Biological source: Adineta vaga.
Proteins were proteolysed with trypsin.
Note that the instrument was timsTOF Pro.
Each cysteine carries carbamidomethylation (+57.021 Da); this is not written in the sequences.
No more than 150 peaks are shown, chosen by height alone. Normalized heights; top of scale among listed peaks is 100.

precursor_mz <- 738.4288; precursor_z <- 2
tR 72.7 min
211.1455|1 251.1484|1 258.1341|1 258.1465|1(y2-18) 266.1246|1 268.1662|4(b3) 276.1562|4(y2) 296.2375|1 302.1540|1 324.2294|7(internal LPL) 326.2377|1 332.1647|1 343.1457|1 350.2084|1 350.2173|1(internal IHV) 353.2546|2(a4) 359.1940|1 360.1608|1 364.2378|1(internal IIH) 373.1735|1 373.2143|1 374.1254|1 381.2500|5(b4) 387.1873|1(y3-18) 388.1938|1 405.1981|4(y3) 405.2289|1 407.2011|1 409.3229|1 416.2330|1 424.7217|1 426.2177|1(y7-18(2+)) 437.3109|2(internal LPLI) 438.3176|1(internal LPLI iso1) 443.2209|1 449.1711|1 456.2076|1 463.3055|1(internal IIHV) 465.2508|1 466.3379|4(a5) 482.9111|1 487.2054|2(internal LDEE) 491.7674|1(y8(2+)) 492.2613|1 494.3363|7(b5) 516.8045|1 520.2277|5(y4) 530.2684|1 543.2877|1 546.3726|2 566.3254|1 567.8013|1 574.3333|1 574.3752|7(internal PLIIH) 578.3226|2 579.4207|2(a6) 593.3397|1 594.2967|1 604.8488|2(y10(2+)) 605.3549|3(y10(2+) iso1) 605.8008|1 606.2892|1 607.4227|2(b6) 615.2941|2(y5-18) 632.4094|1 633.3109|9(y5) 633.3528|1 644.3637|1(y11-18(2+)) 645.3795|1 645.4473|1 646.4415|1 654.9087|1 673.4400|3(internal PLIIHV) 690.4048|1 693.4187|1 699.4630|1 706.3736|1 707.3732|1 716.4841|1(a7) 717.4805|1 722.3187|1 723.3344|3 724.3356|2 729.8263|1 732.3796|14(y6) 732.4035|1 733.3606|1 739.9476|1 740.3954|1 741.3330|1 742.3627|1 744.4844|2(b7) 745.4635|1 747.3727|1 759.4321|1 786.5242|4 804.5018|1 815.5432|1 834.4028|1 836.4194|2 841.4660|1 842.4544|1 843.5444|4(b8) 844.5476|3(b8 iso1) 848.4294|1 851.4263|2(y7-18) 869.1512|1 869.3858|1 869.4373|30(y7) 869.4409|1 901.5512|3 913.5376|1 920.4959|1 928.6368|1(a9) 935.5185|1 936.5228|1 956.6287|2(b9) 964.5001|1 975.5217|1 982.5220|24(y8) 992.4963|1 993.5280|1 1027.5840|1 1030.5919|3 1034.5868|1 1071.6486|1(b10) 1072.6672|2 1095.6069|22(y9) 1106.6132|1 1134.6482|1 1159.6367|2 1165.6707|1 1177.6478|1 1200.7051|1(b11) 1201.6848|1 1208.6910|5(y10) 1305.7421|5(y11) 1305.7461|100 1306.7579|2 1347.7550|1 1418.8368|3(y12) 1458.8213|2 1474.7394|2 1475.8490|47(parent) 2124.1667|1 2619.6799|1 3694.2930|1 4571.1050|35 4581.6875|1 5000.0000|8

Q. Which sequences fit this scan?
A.
1) GLPLIIHVLDEEK - 0.99

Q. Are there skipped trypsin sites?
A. The peptide contains none.

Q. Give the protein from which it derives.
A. DUF985 domain-containing protein (JYZ213_LOCUS33290, A0A818G7P3, Adineta steineri), residues 82 to 94 (not unique: other genes encoding it, 3).

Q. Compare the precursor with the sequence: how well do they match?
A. The theoretical m/z is 738.4270, which gives an error of +2.4 ppm.

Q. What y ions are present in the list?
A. y2, y3, y4, y5, y6, y7, y8, y9, y10, y11 and y12.